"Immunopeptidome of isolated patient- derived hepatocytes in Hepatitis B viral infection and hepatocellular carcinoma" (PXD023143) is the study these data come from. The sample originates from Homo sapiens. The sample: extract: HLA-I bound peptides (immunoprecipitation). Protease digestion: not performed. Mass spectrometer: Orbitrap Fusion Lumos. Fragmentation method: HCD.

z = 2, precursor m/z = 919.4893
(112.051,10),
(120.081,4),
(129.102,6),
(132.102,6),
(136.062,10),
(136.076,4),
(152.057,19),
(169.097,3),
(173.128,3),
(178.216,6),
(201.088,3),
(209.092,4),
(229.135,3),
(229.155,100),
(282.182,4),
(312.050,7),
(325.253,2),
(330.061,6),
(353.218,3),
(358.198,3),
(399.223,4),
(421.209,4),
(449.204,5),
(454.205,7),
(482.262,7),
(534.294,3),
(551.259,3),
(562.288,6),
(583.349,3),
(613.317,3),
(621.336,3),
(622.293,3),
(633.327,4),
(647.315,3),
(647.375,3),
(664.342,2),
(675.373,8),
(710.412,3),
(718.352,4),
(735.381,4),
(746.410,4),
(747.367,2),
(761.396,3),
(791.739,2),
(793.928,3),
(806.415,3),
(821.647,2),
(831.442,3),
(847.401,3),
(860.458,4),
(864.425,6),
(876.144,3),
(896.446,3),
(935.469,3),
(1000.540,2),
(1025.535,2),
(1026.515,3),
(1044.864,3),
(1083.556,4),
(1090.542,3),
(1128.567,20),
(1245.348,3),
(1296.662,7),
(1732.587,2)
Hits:
1. YDGILIAGGPGNPALAEPL, almost certain, 99%
Modifications: none
Precursor error: +1.0 ppm
Intensity explained: 53%
Bond coverage: 10 of 18
Source protein: Carbamoyl-phosphate synthase [ammonia], mitochondrial (CPS1, P31327)
Residues: 256-274
Neutral mass: 1836.964 Da
Order taken from the database: Y1-I4, P10-N12, P13-A14, L15-A16
Labelled peaks: y2 (229.155), b12 (1128.567), b6 (675.373), internal PALAE (482.262), b14 (1296.662), b5 (562.288), y1 (132.102), b4 (449.204), internal DGIL (399.223), b7 (746.410), a4 (421.209), immonium Y (136.076), b9 (860.458), internal PAL (282.182), internal PALA (353.218), a6 (647.375), y7 (710.412), y3 (358.198), internal PA (169.097), a5 (534.294), internal AE (201.088)